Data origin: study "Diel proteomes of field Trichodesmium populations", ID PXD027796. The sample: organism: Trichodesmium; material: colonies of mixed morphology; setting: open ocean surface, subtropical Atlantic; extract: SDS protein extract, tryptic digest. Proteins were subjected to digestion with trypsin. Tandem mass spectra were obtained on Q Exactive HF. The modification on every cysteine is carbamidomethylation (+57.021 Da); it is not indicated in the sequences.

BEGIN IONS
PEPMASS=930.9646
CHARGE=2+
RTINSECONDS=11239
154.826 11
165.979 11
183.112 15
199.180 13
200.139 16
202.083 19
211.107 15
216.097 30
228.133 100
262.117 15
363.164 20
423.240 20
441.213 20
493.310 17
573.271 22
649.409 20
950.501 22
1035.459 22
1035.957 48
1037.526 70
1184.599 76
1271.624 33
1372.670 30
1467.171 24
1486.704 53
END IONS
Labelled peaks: {"y3 +FTR": 423.240, "y5 +LL": 649.409, "y8 +GED": 950.501, "y9 +S": 1037.526, "y10 +F": 1184.599, "y11 +S": 1271.624, "y12 +T": 1372.670, "y13 +N": 1486.704, "b2 +LN": 228.133, "b2-NH3": 211.107, "b5-NH3": 573.271, "a2": 200.139, "int NT": 216.097, "int NF": 262.117, "int FNT": 363.164}
Likeliest peptide: LNFNTSFSGEDLLFTR
Confidence: 90%
Lower-ranked matches: -
Molecular formula: C84H125N21O27
Monoisotopic mass: 1859.9054 Da
Matched intensity: 73%
Bond coverage: 9 of 15
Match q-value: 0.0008